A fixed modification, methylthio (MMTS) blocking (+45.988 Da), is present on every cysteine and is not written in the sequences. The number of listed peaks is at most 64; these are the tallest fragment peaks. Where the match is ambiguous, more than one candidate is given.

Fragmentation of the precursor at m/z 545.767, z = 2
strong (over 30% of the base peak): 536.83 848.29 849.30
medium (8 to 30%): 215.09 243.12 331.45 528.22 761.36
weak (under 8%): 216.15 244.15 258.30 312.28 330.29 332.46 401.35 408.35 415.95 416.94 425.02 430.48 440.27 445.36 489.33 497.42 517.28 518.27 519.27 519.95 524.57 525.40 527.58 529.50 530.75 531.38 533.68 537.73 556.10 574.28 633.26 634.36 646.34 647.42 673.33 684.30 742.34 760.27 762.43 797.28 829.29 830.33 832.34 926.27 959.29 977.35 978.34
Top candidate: LESDESVSPK
How sure: 0.99
Mods: none
Chemical formula: C45H75N11O20
Monoisotopic mass: 1089.5190 Da
Bond coverage: 7 of 9
Protein: 39S ribosomal protein L12, mitochondrial (BEMITA_LOCUS8063, A0A9P0AET8)
Observed mass: 1089.519 Da
Fragment annotation: 244.15 y2 | 517.28 y5 | 646.34 y6 | 761.36 y7 | 848.29 y8 | 977.35 y9 | 243.12 b2 | 445.36 b4 | 760.27 b7 | 742.34 b7-H2O | 829.29 b8-H2O | 215.09 a2 | 633.26 a6 | 536.83 p-H2O 2+ | 647.42 y6 isotope | 762.43 y7 isotope | 849.30 y8 isotope | 978.34 y9 isotope

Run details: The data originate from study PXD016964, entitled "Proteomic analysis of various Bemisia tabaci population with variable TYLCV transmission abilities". Taxon: Bemisia tabaci. Recorded for this sample: material: whole adult insects; medium: cotton seedlings. Enzymatic digestion was performed using trypsin. Instrument = LTQ Orbitrap Velos. Expect fragment mass errors of up to 0.5 m/z.